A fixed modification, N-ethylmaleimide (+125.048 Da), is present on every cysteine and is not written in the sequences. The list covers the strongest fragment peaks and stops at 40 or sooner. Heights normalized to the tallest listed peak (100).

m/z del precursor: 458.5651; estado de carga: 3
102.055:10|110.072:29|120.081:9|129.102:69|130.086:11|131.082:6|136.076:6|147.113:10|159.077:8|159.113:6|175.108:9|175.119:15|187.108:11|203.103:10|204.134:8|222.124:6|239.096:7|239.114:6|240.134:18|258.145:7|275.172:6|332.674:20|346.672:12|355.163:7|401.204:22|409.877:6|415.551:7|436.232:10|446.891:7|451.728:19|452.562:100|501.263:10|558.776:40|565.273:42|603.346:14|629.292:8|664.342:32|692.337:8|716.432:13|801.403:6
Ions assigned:
102.055,a1
110.072,H immonium
175.119,y1
239.114,int(TH)
240.134,b2-H2O
258.145,b2
332.674,y5++
346.672,b6-H2O++
355.163,b3-H2O
401.204,y6++
415.551,y10+++
436.232,y3
451.728,y7++
452.562,p-H2O+++
501.263,y8++
558.776,y9++
565.273,y4
664.342,y5
692.337,b6-H2O
801.403,y6
Candidates: {"EKDVTHVEW(kyn)AR": "very likely"}
Modifications: oxidation to kynurenine on W9 | Theoretical neutral mass: 1372.6735 Da | Explained intensity: 65% | Backbone bonds with an ion: 9 of 10 | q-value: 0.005 | Protein: Adenylyl cyclase-associated protein (capt, Q9VPX6) | Protein positions: 492-502 | Organism: Drosophila melanogaster | Precursor neutral mass: 1372.673 Da

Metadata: The sample derives from Drosophila melanogaster. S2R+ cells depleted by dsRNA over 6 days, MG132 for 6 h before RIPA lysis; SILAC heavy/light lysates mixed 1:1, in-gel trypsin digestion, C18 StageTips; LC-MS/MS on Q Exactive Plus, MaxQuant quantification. Sample conditions: strain: S2R+; material: cells; genotype: control knockdown (lacZ dsRNA). The digestion used trypsin. Spectra were acquired by HCD fragmentation; the instrument was Q Exactive Plus.